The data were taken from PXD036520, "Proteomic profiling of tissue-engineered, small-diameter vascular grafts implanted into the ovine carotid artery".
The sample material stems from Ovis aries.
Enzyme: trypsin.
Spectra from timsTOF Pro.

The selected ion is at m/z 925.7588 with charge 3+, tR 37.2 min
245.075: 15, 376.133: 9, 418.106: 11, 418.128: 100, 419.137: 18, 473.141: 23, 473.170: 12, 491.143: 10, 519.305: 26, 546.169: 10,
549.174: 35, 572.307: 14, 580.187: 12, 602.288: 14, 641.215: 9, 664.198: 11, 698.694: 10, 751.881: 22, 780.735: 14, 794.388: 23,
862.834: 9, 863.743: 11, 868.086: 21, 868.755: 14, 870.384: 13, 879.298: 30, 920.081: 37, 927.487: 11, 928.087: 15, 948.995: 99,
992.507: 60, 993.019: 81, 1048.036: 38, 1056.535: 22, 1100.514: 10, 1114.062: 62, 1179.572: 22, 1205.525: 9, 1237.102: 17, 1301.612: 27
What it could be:
#1 [Acetyl]-MEDMDQSPLVSSSSDSPPRPQPAFK, 90%
Mods: acetylation on the N-terminus | Elemental formula: C117H183N31O43S2 | Precursor mass error: +0.7 ppm | Matched intensity: 62% | Cleavages seen: 9 of 24 | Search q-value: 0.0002 | Measured neutral mass: 2774.255 Da | Stretches of unproven order: P8-V10, S11-S16, P17-K25
Explained peaks:
- b3, 418.128
- int(EDMD), 491.143
- y9++, 519.305
- b4, 549.174
- b5, 664.198
- y15++, 794.388
- b7, 879.298
- prec-NH3+++, 920.081
- y18++, 948.995
- y19++, 992.507
- y20-NH3++, 1048.036
- y20++, 1056.535
- y21++, 1114.062
- y22++, 1179.572
- y23++, 1237.102
- y24++, 1301.612